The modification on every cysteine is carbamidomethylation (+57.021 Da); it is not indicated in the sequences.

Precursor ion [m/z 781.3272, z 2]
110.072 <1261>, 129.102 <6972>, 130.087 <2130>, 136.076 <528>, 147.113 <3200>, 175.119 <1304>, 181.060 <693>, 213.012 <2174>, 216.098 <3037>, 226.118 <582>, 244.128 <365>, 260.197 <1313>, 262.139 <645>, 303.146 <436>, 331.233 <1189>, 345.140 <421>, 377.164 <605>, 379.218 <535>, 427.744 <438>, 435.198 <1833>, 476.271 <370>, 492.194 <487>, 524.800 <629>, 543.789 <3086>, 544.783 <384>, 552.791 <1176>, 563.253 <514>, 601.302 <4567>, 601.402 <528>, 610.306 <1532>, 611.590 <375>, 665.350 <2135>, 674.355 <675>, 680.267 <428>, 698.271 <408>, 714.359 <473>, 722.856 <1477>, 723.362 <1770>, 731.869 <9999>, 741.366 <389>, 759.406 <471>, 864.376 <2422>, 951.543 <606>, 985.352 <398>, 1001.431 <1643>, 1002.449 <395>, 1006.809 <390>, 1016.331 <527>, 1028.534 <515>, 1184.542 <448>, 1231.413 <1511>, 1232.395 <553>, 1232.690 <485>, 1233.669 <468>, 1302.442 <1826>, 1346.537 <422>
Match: SQEDTHGDDMDALK
Posterior probability: 99%
Modifications: none | Theoretical neutral mass: 1560.6362 Da | Error: +2.3 ppm | Share of listed intensity explained: 39% | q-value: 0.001 | Protein match: Superoxide dismutase copper/zinc binding domain-containing protein (DPMN_117744, A0A9D4JL19) | Position in protein: 40-53 | Protein's organism: Dreissena polymorpha | Termini: one end was not made by the enzyme | Order not shown by the fragments: S1-Q2, D4-T5, G7-D9, M10-D11
Fragment matches:
110.07,Imm-H
129.10,y1-H2O
130.09,y1-NH3
147.11,y1
216.10,b2
260.20,y2
331.23,y3
345.14,b3
680.27,b6-H2O
698.27,b6
864.38,y8
985.35,b9
1001.43,y9
1231.41,b11
1302.44,b12
1346.54,y12

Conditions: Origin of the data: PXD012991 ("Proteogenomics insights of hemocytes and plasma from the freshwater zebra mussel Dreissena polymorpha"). The specimen is from Dreissena polymorpha. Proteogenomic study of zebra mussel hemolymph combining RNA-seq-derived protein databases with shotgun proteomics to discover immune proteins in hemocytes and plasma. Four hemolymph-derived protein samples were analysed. Protease used: trypsin. Measured on Q Exactive.